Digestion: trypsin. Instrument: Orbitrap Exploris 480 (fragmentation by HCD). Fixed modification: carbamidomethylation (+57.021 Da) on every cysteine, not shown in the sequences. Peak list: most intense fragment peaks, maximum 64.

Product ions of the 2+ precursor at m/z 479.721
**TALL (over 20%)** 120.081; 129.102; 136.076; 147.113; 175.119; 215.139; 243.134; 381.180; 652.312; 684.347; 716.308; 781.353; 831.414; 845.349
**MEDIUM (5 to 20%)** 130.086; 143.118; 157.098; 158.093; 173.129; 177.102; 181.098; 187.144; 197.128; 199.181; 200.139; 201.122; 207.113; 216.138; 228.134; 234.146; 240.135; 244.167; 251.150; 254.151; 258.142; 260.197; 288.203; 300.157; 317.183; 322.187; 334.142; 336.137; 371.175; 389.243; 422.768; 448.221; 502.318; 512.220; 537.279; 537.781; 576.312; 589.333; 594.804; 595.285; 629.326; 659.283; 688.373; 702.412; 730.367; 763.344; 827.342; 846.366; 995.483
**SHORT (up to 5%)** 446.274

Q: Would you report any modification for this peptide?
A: The answer is yes: oxidation on M6.

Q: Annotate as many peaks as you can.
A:
imm. F	120.081
y1-H2O	129.102
y1-NH3	130.086
y1	147.113
a2	215.139
y2-H2O	216.138
y2	234.146
b2	243.134
b3	300.157
y3-CH4SO	317.183
int EGF	334.142
int GFM	336.137
y3	381.180
y4-CH4SO	448.221
y4	512.220
y6-CH4SO	652.312
y5	659.283
y6	716.308
y7-CH4SO	781.353
y7-H2O	827.342
y7	845.349

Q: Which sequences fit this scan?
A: {"LEGFMM(ox)SK": "probable, 95%"}

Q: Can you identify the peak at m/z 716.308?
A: What appears at m/z 716.308 is y6, namely the last 6 residues (GFMMSK), charge 1+.